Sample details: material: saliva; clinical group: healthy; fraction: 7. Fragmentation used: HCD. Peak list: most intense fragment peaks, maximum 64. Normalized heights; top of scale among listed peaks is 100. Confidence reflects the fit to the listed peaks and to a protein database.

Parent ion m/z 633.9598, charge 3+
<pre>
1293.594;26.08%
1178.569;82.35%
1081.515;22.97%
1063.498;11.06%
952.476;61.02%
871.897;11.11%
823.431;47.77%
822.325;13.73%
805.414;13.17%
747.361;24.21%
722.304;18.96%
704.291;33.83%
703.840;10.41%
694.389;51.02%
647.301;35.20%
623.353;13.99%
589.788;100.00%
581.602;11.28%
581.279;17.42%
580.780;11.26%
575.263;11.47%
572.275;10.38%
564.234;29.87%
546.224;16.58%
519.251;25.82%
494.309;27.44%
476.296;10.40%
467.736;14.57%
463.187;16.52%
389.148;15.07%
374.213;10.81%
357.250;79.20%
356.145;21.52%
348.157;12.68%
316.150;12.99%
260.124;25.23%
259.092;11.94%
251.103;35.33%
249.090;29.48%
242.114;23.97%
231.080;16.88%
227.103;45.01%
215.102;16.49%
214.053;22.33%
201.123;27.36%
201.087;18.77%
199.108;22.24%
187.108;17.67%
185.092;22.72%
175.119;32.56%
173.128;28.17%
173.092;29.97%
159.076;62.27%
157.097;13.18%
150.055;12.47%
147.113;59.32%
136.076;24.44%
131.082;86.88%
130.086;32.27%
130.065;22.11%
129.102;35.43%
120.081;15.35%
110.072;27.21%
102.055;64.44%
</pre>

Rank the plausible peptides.
#1 SATM(ox)SLDPEEEAEHPIK (99%)

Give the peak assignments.
589.788  y10++
131.082  a2
1178.569  y10
357.250  y3
102.055  immonium E
159.076  b2
952.476  y8
147.113  y1
694.389  y6
823.431  y7
227.103  int. PE
129.102  y1-H2O
647.301  y11++
704.291  b7-H2O
130.086  y1-NH3
173.092  int. AT
249.090  int. TM(ox)
173.128  int. SL-CO
494.309  y4
201.123  int. SL
110.072  immonium H
1293.594  y11
260.124  b3
747.361  y13++
242.114  b3-H2O
1081.515  y9
199.108  int. PE-CO
356.145  int. PEE
722.304  b7
201.087  int. EA
581.279  y10-NH3++
231.080  int. TM(ox)-H2O
463.187  int. M(ox)SLD
389.148  b4-H2O
467.736  y8-H2O++
623.353  y5
805.414  y7-H2O
316.150  int. SLD
348.157  int. M(ox)SL
259.092  int. EE
580.780  y10-H2O++
1063.498  y9-H2O
703.840  y12++
476.296  y4-H2O

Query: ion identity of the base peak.
The signal at m/z 589.788 is annotated y10++: the last 10 residues (PEEEAEHPIK), charge 2+.

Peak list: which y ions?
y1, y3, y4, y5, y6, y7, y8, y9, y10, y11, y12 and y13.

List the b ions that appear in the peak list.
b2, b3 and b7.

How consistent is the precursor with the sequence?
The theoretical m/z is 633.9595, which gives an error of +0.4 ppm.